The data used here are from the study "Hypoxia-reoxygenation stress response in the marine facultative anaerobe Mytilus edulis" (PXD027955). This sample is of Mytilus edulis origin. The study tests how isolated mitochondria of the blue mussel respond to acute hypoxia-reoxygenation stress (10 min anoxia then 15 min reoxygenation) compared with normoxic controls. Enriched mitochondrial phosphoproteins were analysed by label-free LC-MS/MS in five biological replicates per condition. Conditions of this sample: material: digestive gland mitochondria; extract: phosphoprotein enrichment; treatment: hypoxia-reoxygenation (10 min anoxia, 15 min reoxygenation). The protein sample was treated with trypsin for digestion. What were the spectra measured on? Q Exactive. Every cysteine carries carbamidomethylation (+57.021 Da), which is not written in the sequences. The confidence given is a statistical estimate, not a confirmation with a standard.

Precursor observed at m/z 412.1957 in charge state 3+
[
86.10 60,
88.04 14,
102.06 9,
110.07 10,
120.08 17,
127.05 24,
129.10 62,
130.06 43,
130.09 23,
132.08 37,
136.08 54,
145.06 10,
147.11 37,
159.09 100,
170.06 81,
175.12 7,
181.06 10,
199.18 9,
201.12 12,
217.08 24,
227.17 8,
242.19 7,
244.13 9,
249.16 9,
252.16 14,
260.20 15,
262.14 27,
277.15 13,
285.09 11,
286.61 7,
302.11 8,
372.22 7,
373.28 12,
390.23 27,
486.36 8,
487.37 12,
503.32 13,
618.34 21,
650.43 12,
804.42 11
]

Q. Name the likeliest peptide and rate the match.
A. WDEWDLKDK 0.99

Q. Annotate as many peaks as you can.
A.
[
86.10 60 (immonium L/I),
88.04 14 (immonium D),
102.06 9 (immonium E),
110.07 10 (unknown),
120.08 17 (unknown),
127.05 24 (unknown),
129.10 62 (y1-18),
130.06 43 (unknown),
130.09 23 (y1-17),
132.08 37 (unknown),
136.08 54 (unknown),
145.06 10 (unknown),
147.11 37 (y1),
159.09 100 (immonium W),
170.06 81 (unknown),
175.12 7 (unknown),
181.06 10 (unknown),
199.18 9 (unknown),
201.12 12 (unknown),
217.08 24 (unknown),
227.17 8 (unknown),
242.19 7 (unknown),
244.13 9 (y2-18),
249.16 9 (unknown),
252.16 14 (y4^2),
260.20 15 (unknown),
262.14 27 (y2),
277.15 13 (unknown),
285.09 11 (unknown),
286.61 7 (unknown),
302.11 8 (b2),
372.22 7 (y3-18),
373.28 12 (unknown),
390.23 27 (y3),
486.36 8 (unknown),
487.37 12 (unknown),
503.32 13 (y4),
618.34 21 (y5),
650.43 12 (unknown),
804.42 11 (y6)
]

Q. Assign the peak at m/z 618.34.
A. The ion at m/z 618.34 is y5, corresponding to the last 5 residues (DLKDK), charge 1+.